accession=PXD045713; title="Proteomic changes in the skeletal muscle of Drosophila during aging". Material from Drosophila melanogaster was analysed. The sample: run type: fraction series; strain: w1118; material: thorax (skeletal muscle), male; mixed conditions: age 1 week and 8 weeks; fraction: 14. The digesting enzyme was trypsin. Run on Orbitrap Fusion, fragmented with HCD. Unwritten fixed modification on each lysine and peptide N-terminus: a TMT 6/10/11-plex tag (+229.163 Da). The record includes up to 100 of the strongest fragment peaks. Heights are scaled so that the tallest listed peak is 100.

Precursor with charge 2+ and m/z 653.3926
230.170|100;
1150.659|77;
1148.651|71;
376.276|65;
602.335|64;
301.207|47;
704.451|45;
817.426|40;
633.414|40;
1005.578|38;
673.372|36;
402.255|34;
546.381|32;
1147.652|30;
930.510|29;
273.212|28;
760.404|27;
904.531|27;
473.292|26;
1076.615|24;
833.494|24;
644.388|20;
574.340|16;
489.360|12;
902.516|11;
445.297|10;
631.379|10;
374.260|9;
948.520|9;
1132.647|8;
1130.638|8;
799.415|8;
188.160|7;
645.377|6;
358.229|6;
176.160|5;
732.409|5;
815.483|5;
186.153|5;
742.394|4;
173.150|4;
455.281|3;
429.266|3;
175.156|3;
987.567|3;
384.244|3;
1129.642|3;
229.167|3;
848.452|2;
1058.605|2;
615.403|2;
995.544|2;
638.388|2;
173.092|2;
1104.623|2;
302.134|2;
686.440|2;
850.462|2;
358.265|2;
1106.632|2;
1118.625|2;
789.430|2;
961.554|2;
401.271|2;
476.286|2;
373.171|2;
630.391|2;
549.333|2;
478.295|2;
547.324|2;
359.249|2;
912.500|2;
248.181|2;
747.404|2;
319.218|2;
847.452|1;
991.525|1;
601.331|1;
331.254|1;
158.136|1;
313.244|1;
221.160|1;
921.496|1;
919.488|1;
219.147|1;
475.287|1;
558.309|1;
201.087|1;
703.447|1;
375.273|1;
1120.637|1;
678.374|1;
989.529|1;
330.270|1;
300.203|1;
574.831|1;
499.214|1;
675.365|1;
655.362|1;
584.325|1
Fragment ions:
* 376.28 = y1
* 489.36 = y2
* 546.38 = y3
* 633.41 = y4
* 704.45 = y5
* 833.49 = y6
* 904.53 = y7
* 1005.58 = y8
* 301.21 = b1
* 402.26 = b2
* 473.29 = b3
* 602.34 = b4
* 673.37 = b5
* 760.40 = b6
* 817.43 = b7
* 930.51 = b8
* 358.27 = y1-H2O
* 359.25 = y1-NH3
* 615.40 = y4-H2O
* 686.44 = y5-H2O
* 815.48 = y6-H2O
* 987.57 = y8-H2O
* 384.24 = b2-H2O
* 455.28 = b3-H2O
* 584.33 = b4-H2O
* 655.36 = b5-H2O
* 742.39 = b6-H2O
* 799.42 = b7-H2O
* 912.50 = b8-H2O
* 273.21 = a1
* 374.26 = a2
* 445.30 = a3
* 574.34 = a4
* 645.38 = a5
* 732.41 = a6
* 789.43 = a7
* 902.52 = a8
* 644.39 = precursor-H2O²⁺
* 173.09 = int. TA
* 201.09 = int. AE
* 302.13 = int. TAE
* 373.17 = int. TAEA
* 230.17 = whole tag
Putative peptide: ATAEASGIK - confident, 99%
Elemental formula: C51[13C]8H102N12[15N]2O18
Calculated mass: 1304.7706 Da
Precursor mass error: +0.1 ppm
From protein: Ejaculatory bulb-specific protein 3 (EbpIII, Q9W1C9)
Stretches of unproven order: none